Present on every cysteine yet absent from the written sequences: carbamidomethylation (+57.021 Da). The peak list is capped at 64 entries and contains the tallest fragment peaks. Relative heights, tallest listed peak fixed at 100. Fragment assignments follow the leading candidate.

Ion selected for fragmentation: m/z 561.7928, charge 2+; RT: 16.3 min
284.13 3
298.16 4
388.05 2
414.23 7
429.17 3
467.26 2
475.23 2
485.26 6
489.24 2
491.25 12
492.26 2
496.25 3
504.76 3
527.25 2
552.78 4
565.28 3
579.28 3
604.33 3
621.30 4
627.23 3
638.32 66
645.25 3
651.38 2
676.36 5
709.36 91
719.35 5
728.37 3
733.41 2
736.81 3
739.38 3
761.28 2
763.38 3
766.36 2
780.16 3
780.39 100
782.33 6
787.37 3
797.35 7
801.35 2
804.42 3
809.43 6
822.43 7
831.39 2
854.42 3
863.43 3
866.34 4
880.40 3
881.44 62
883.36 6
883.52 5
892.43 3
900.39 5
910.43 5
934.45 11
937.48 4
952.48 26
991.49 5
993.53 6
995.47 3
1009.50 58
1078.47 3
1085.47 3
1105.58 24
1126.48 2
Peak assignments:
491.25 → y4
638.32 → y5 +F
709.36 → y6 +A
780.39 → y7 +A
881.44 → y8 +T
952.48 → y9 +A
1009.50 → y10 +G
414.23 → b5
485.26 → b6 +A
621.30 → y5-NH3
763.38 → y7-NH3
863.43 → y8-H2O
934.45 → y9-H2O
991.49 → y10-H2O
496.25 → y10-H2O^2+
467.26 → b6-H2O
728.37 → b8-H2O
552.78 → precursor-H2O^2+
Leading candidate: LGATAAFNTTR, probability 99%
PTMs: none; Elemental formula: C48H79N15O16; Intensity explained: 72%; Bond coverage: 7 of 10; From protein: Enoyl reductase (ER) domain-containing protein (PDIGIT_LOCUS8246, A0A9W4UG95); Location: 193-203; Taxon: Periconia digitata; Precursor neutral mass: 1121.571 Da; Stretches of unproven order: N8-R11

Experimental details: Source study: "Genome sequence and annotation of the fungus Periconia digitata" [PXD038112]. This sample is of Periconia digitata origin. Conditions of this sample: strain: Y3 (CNCM I-4278); material: mycelium. Digested with trypsin. Mass spectrometer used: timsTOF Pro.